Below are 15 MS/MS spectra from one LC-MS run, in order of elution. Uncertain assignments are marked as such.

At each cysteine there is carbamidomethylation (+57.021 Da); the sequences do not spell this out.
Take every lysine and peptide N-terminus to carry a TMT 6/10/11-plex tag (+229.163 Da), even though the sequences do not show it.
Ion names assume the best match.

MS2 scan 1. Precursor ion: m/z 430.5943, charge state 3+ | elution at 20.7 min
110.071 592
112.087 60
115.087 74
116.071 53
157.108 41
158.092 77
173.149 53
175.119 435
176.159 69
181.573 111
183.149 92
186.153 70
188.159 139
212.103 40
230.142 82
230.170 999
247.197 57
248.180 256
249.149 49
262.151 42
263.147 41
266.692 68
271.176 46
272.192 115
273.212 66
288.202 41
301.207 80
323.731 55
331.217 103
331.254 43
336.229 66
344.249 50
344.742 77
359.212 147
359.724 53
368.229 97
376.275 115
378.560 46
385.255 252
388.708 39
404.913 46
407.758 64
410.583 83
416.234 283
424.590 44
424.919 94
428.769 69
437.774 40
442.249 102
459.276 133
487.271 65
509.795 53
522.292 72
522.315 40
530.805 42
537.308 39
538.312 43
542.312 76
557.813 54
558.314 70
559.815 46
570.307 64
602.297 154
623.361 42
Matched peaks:
175.119 → y1
266.692 → y2(2+)
344.742 → y3(2+)
437.774 → y5(2+)
301.207 → b1
416.234 → b2
487.271 → b3
602.297 → b4
157.108 → y1-18
158.092 → y1-17
336.229 → y3-17(2+)
428.769 → y5-18(2+)
273.212 → a1
459.276 → a3
424.590 → precursor-18(3+)
424.919 → precursor-17(3+)
112.087 → imm. R-17
230.170 → whole tag
Sequences that fit:
- ADADRKR 0.80

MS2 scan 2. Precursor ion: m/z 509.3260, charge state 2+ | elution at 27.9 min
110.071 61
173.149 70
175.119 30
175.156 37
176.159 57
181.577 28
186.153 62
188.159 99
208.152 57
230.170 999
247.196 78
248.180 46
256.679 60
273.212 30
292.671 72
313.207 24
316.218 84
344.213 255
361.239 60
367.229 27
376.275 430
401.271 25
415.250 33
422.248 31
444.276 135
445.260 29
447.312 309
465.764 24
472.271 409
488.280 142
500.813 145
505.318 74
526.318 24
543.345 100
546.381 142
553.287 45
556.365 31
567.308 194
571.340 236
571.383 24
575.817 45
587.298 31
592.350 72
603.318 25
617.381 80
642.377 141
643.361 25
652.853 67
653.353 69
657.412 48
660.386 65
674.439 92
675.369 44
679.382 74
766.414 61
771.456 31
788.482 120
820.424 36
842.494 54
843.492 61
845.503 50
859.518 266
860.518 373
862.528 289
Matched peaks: -
Sequences that fit: not identified

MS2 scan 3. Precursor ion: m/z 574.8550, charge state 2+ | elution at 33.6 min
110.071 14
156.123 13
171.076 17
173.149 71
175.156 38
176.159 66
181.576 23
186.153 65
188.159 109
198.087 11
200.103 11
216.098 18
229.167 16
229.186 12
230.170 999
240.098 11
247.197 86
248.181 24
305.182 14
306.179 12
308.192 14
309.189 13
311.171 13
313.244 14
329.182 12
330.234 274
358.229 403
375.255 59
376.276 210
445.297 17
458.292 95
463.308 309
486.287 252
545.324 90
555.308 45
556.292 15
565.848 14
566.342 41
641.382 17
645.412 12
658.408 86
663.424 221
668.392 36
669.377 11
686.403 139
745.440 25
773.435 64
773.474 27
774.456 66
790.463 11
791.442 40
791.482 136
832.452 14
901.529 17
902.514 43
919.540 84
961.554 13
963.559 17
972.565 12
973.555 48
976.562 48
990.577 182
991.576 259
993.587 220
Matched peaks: -
Sequences that fit: not identified

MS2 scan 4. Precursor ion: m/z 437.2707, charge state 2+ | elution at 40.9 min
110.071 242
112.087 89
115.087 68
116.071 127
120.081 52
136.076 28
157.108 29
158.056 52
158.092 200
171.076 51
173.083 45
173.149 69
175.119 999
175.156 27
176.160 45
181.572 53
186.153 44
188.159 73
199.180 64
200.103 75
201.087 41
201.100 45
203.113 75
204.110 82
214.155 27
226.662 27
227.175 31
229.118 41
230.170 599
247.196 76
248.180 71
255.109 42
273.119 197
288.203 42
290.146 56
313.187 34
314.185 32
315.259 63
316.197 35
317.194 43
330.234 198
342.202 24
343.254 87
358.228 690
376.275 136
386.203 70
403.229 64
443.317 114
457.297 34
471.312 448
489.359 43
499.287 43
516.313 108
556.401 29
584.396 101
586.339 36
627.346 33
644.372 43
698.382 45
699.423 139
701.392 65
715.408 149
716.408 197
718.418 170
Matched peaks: -
Sequences that fit: unidentified

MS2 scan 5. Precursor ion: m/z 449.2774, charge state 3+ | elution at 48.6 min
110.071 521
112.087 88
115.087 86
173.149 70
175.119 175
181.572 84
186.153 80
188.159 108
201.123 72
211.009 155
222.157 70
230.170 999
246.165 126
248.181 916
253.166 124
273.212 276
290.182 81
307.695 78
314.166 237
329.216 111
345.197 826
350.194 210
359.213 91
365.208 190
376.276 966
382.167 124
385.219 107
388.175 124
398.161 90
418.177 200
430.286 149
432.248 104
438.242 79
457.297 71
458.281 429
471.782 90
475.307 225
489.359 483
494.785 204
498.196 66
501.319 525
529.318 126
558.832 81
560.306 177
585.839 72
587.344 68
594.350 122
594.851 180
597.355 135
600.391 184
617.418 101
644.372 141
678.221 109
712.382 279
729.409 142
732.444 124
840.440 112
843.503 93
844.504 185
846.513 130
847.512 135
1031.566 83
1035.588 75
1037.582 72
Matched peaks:
376.276 → y1
489.359 → y2
617.418 → y3
732.444 → y4
501.319 → y6(2+)
345.197 → b1
458.281 → b2
307.695 → b3(2+)
729.409 → b4
365.208 → b4(2+)
600.391 → y3-17
597.355 → b3-17
712.382 → b4-17
840.440 → b5-17
430.286 → a2
385.219 → internal-LRD
112.087 → imm. R-17
230.170 → whole tag
Sequences that fit:
- DLRDQLK 0.95

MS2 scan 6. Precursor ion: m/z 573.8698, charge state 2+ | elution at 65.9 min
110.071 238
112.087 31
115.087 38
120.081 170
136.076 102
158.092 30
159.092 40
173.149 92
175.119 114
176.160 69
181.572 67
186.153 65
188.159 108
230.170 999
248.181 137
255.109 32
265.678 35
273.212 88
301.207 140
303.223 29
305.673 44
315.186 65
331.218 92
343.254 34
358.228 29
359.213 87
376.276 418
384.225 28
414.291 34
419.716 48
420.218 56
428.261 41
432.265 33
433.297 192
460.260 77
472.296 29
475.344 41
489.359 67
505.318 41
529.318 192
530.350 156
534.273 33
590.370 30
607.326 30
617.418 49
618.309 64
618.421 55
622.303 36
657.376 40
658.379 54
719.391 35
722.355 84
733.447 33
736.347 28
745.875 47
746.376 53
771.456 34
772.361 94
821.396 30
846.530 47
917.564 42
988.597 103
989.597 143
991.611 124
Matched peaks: -
Sequences that fit: not identified

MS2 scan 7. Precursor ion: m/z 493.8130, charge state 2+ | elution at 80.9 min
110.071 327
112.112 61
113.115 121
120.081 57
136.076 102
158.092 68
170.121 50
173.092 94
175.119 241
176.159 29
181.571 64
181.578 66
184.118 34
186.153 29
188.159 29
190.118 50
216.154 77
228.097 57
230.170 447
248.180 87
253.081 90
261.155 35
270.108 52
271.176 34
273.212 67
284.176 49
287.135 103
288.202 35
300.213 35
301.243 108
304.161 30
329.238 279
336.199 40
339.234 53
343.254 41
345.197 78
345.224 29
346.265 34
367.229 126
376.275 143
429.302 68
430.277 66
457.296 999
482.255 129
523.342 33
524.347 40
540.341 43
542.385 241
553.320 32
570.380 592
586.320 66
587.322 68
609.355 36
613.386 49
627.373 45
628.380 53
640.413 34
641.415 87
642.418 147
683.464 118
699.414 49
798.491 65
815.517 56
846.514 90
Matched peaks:
175.119 → y1
288.202 → y2
430.277 → y4
642.418 → y6
345.197 → b1
628.380 → b4
699.414 → b5
158.092 → y1-17
271.176 → y2-17
230.170 → whole tag
Sequences that fit:
- DVIAALR 0.55

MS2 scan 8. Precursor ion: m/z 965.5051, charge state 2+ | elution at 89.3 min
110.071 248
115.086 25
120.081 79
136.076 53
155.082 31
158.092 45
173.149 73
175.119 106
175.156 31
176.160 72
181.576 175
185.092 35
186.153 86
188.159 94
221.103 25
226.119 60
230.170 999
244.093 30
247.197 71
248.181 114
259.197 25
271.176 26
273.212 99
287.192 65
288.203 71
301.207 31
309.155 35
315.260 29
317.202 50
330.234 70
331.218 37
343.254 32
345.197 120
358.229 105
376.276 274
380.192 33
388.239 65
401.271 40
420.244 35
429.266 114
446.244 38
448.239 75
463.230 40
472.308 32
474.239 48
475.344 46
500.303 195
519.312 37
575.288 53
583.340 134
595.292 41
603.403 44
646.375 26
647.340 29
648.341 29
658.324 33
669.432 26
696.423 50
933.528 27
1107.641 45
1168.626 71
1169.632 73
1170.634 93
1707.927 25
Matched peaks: -
Sequences that fit: no reliable match

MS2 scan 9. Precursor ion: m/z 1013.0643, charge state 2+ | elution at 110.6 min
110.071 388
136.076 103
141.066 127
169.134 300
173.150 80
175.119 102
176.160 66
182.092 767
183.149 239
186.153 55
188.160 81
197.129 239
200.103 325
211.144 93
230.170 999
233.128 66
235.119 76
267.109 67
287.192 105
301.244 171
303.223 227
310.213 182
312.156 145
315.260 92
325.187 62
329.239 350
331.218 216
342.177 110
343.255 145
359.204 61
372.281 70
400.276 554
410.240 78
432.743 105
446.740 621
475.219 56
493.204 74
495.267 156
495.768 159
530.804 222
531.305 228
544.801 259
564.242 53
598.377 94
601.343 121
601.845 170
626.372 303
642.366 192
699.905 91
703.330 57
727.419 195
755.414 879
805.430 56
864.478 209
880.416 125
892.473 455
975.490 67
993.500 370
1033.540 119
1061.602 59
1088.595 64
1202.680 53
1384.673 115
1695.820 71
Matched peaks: -
Sequences that fit: no reliable match

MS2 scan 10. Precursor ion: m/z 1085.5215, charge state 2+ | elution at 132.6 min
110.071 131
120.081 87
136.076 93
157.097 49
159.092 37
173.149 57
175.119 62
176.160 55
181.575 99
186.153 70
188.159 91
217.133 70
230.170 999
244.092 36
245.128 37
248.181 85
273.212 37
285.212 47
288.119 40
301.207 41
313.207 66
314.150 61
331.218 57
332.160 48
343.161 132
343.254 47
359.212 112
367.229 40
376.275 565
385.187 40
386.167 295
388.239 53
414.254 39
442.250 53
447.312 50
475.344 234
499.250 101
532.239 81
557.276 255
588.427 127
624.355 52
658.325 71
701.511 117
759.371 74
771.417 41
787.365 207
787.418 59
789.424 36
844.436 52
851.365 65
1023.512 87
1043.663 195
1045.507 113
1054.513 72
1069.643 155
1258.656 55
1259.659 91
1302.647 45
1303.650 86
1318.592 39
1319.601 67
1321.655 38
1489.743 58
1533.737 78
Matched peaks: -
Sequences that fit: none found

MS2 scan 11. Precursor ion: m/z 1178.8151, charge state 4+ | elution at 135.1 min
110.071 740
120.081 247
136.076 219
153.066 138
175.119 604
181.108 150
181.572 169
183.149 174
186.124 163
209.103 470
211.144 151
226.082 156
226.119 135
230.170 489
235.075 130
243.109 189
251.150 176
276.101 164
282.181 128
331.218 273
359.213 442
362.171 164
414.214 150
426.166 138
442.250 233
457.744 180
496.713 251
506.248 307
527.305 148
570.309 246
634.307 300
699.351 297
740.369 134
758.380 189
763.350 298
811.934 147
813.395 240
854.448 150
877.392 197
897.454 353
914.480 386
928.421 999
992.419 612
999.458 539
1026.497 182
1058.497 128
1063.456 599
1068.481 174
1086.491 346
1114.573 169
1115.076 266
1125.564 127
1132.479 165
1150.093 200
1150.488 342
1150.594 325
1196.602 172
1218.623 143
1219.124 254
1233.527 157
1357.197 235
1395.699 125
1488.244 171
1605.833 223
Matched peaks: -
Sequences that fit: unidentified
A peptide near this m/z would explain some peaks: EM[+15.9949]QENDASM[+15.9949]QNVVFDYLHATAFQGTPLAQAVEGPSENVRR, charge 4, m/z 1178.57; its peaks: y1 175.119, y2 331.218, b2 506.248, b3 634.307, b4 763.350, b5 877.392, y8 914.480, b6 992.419, b7 1063.456, b8 1150.488

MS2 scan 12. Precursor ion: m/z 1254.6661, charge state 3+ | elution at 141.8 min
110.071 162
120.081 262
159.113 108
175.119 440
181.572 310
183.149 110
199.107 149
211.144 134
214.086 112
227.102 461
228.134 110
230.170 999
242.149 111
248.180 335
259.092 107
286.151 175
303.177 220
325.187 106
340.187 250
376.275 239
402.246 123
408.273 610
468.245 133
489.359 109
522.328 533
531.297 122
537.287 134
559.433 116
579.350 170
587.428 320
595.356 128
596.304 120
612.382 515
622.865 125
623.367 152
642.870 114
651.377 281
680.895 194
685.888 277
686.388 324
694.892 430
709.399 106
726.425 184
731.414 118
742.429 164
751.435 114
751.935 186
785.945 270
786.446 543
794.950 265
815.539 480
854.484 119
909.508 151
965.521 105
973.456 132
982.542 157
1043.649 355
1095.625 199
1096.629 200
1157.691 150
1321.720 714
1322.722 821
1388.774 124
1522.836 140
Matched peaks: -
Sequences that fit: no confident match
A peptide near this m/z would explain some peaks: KLDLDNSGSLSVEEFM[+15.9949]SLPELQQNPLVQR, charge 3, m/z 1254.33; its peaks: y1 175.119, y2 303.177, y3 402.246, y5 612.382, y6 726.425, b3 815.539, y7 854.484, y8 982.542, b5 1043.649, y9 1095.625, b6 1157.691, y11 1321.720, b9 1388.774

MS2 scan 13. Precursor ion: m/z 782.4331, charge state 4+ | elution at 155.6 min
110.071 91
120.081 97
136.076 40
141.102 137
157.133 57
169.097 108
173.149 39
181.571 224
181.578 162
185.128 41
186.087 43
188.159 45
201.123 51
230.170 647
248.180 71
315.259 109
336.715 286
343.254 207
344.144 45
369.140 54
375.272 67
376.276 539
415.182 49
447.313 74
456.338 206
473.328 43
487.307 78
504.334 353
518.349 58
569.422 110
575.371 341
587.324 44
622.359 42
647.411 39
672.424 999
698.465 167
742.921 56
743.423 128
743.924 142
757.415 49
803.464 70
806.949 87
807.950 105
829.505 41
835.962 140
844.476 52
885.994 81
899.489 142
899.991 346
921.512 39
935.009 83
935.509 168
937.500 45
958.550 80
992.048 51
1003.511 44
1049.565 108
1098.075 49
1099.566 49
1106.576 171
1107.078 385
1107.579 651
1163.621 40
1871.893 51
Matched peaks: -
Sequences that fit: unidentified

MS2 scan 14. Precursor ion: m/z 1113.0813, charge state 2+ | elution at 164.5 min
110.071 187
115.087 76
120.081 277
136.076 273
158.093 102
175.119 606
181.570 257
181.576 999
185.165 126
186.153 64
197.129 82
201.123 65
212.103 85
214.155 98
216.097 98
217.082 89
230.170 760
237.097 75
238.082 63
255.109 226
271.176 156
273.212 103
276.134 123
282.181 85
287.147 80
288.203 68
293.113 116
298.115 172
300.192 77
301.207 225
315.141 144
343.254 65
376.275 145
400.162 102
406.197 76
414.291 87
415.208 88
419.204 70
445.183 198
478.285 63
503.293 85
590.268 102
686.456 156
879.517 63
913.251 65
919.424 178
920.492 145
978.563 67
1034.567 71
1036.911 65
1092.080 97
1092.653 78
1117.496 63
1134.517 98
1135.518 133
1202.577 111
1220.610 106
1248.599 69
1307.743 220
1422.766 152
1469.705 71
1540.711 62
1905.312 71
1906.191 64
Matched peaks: -
Sequences that fit: unassigned

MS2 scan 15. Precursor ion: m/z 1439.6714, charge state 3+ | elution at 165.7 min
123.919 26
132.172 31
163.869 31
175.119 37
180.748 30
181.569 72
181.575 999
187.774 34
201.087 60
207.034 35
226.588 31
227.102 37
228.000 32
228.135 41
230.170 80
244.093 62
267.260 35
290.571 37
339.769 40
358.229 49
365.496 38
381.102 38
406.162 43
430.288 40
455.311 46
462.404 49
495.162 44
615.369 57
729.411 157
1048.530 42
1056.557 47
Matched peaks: -
Sequences that fit: unidentified

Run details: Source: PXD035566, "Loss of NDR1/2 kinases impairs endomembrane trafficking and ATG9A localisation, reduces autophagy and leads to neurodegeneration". Sampled organism(s): Mus musculus. The study asks how loss of the kinases NDR1 and NDR2 in neurons affects brain proteostasis, endocytosis and autophagy. Hippocampi from five neuron-specific Ndr1/2 double knockout mice and five control littermates at postnatal day 20 were TMT 10-plex labelled and analysed for total proteome and phosphoproteome. Only two runs are deposited: one high-pH fraction of the total proteome acquired with two fragmentation methods. Experimental condition: strain: C57BL/6J background; material: hippocampus; time: postnatal day 20; extract: total proteome (phospho-enrichment flow-through), high-pH reversed-phase fraction; tmt mix: 5 control and 5 Ndr1/2 double knockout hippocampi; fraction: high-pH fraction 4. Digestion: trypsin. Which instrument and fragmentation? Orbitrap Eclipse and HCD.